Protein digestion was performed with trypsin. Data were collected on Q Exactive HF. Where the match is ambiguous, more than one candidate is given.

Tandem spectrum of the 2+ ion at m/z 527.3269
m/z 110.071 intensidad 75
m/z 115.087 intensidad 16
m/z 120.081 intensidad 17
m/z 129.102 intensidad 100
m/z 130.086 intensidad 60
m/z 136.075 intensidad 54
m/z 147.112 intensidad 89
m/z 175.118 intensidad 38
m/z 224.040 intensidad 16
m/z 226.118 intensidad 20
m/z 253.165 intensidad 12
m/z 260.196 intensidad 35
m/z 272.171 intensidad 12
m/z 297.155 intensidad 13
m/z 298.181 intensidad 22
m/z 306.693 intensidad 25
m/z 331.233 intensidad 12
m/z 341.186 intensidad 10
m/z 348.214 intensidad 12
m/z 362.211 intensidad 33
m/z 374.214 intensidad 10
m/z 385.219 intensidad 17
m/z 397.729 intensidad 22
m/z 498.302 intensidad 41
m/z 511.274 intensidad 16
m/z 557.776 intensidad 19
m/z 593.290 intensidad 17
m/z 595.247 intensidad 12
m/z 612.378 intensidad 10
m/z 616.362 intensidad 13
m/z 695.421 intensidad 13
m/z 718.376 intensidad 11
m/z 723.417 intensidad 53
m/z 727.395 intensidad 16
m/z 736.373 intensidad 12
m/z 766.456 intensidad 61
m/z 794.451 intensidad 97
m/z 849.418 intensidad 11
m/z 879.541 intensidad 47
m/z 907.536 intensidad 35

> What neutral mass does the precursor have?
From (m/z − 1.00728) × 2 we get 1052.639 Da.

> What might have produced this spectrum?
LRDLPQALK (confident)

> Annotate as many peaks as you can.
| m/z | ion |
|---|---|
| 147.11 | y1 |
| 260.20 | y2 |
| 331.23 | y3 |
| 385.22 | b3 |
| 498.30 | b4 |
| 298.18 | b5^2 |
| 723.42 | b6 |
| 362.21 | b6^2 |
| 794.45 | b7 |
| 397.73 | b7^2 |
| 907.54 | b8 |
| 129.10 | y1-H2O |
| 130.09 | y1-NH3 |
| 253.17 | b2-NH3 |
| 695.42 | a6 |
| 766.46 | a7 |
| 879.54 | a8 |
| 226.12 | int(PQ) |
| 297.16 | int(PQA) |

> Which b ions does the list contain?
b3, b4, b5, b6, b7 and b8.

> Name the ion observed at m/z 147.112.
m/z 147.112: y1, the last residue (K), charge 1+.